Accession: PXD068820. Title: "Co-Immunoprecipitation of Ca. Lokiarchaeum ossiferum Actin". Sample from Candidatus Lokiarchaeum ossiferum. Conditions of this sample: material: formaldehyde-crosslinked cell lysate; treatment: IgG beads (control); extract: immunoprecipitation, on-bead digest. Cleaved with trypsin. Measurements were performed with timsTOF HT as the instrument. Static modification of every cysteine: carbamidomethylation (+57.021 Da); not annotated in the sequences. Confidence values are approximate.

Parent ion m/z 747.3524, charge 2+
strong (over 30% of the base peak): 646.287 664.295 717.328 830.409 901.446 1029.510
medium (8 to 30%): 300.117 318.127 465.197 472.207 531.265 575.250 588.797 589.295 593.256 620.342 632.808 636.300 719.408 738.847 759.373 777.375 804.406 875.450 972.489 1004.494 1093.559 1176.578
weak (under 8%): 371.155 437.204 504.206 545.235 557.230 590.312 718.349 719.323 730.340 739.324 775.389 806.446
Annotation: b3-H2O+ 300.12, b3+ 318.13, a4+ 437.20, b4+ 465.20, b5-H2O+ 504.21, y5+ 531.27, b6-H2O+ 575.25, y12++ 588.80, b6+ 593.26, a7+ 636.30, y6+ 646.29, b7+ 664.30, y7+ 717.33, prec-NH3++ 738.85, b8-H2O+ 759.37, b8+ 777.38, y8+ 830.41, y9+ 901.45, y10+ 972.49, y11+ 1029.51, y12+ 1176.58
Proposed sequence: TSEFGAAIADNGQGR, probability 99%
Chemical formula: C61H96N20O24
Error: -0.3 ppm
Matched intensity: 75%
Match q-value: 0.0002
Species: Candidatus Lokiarchaeum
Likely interfering peptide: GETTTEAVDAATAEK (2+), giving y6+ 590.31, y8+ 804.41, y9+ 875.45, y10+ 1004.49